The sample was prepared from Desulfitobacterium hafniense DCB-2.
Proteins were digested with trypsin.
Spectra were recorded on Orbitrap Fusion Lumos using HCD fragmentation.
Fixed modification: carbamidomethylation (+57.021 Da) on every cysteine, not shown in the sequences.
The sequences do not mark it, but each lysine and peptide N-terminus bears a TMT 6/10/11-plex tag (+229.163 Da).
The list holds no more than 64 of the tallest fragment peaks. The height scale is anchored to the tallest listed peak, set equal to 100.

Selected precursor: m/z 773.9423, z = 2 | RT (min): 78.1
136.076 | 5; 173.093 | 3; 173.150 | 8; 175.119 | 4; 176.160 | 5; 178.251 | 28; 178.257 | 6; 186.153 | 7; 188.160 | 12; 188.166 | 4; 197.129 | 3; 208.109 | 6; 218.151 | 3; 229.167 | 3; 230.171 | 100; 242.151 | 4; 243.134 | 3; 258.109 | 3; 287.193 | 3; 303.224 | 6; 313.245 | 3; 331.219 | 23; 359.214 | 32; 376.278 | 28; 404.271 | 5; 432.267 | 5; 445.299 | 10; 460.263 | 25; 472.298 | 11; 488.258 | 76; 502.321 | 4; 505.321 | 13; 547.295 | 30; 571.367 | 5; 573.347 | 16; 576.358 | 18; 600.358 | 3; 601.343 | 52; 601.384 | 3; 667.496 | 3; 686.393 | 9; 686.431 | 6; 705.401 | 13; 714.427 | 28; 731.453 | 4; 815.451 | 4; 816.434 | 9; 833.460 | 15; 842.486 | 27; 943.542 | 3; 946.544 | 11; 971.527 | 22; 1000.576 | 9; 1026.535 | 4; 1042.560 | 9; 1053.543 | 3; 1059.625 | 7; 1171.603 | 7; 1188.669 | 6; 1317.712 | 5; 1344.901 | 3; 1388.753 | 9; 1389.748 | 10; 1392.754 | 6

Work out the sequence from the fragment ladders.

The precursor has m/z 773.9423 and charge 2+, which gives a neutral mass of 1545.870 Da.

Stepping through the y ions from the C-terminus, beginning from water plus a proton (19.018):
y1 376.278: +357.260 = K(+229.16)
y2 505.321: +129.043 = E
y3 576.358: +71.037 = A
y4 705.401: +129.043 = E
y5 833.460: +128.059 = Q
y6 946.544: +113.084 = L/I
y7 1059.625: +113.081 = L/I
y8 1188.669: +129.044 = E
From the last y ion to the intact peptide (MH+): 358.21 = E with the terminal +229.16

From the N-terminus, the b series, with one proton (1.007) as its origin:
b1 359.214: +358.207 = E with the terminal +229.16
b2 488.258: +129.044 = E
b3 601.343: +113.085 = L/I
b4 714.427: +113.084 = L/I
b5 842.486: +128.059 = Q
b6 971.527: +129.041 = E
b7 1042.560: +71.033 = A
b8 1171.603: +129.043 = E
Last b ion to whole peptide (MH+, less water): 357.26 = K(+229.16)

The peptide in the match is EELIQEAEK, at 1545.866 Da by calculation. The masses do not tell L from I, so that choice is not read from the ladders.

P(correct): 0.99
Peak annotations: y1 at 376.28; y2 at 505.32; y3 at 576.36; y4 at 705.40; y5 at 833.46; y6 at 946.54; y7 at 1059.63; y8 at 1188.67; b1 at 359.21; b2 at 488.26; b3 at 601.34; b4 at 714.43; b5 at 842.49; b6 at 971.53; b7 at 1042.56; b8 at 1171.60; y5-H2O at 815.45; y5-NH3 at 816.43; a1 at 331.22; a2 at 460.26; a3 at 573.35; a4 at 686.43; internal IQ at 242.15; internal EL at 243.13; internal QE at 258.11; intact tag at 230.17